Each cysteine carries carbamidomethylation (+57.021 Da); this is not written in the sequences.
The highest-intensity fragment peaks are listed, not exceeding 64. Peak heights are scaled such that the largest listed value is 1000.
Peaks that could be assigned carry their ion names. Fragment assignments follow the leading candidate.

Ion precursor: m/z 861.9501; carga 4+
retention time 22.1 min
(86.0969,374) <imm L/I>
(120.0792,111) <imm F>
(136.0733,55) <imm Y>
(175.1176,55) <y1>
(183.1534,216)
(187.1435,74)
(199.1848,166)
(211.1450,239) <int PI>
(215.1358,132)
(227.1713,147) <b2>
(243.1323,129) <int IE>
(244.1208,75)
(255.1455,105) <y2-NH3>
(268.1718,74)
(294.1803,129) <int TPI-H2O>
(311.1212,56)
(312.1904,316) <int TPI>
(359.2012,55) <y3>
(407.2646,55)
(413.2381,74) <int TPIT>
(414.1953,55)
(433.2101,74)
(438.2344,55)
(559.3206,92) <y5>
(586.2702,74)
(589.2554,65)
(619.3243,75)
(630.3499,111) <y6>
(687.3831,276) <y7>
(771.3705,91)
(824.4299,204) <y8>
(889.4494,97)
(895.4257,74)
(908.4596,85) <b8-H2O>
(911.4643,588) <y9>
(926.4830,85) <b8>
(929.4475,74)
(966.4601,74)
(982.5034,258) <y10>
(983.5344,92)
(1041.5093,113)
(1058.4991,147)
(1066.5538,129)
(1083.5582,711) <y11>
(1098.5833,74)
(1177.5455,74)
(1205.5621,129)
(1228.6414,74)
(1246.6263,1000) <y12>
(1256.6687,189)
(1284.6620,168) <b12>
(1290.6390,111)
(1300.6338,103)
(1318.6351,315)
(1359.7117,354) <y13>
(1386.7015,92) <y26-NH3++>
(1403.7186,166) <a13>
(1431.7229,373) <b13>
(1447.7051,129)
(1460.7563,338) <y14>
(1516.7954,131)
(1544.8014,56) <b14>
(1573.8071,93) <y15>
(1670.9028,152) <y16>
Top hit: IIENEGNRLSSAFIETPITLYTASHGASLSPR
Probability correct: 0.99
Elemental formula: C151H242N42O50; Theoretical neutral mass: 3443.7685 Da; Explained intensity: 67%; Bond coverage: 19 of 31; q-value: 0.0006; Neutral mass: 3443.771 Da

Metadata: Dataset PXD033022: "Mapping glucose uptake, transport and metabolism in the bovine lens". The sample analysed here came from Bos taurus. Protease for the digest: trypsin. Data acquired on TripleTOF 5600.